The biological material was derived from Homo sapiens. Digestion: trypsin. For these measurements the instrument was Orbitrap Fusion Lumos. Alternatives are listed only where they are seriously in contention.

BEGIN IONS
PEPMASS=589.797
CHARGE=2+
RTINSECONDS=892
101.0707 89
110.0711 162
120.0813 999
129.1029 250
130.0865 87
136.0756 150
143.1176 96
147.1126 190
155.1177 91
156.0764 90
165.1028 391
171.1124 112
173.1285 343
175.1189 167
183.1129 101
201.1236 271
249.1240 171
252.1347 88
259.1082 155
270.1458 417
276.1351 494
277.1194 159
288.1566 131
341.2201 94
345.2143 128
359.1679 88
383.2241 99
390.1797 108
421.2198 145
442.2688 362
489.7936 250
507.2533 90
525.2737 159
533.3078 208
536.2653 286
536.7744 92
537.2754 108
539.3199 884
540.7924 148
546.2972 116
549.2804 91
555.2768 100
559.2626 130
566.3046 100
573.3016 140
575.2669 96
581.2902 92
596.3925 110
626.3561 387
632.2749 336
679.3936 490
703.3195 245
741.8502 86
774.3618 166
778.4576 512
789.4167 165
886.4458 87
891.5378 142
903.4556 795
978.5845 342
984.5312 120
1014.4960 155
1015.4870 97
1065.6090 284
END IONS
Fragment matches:
  147.1126 y1
  345.2143 y3
  442.2688 y4
  539.3199 y5
  626.3561 y6
  789.4167 y7
  903.4556 y8
  276.1351 b2
  390.1797 b3
  129.1029 y1-H2O
  130.0865 y1-NH3
  886.4458 y8-NH3
  1014.4960 y9-NH3
  507.2533 y9-H2O(2+)
  259.1082 b2-NH3
  581.2902 precursor-NH3(2+)
  101.0707 Imm-Q
  120.0813 Imm-F
  136.0756 Imm-Y
What it could be:
- FQNYSPPPTK, 99%
Modified residues: none; Share of listed intensity explained: 41%; Bonds covered: 7 of 9; Protein: E3 ubiquitin-protein ligase SH3RF2 (SH3RF2, Q8TEC5); Protein's organism: Homo sapiens; Order not fixed by the main ion series: F1-Q2, P8-T9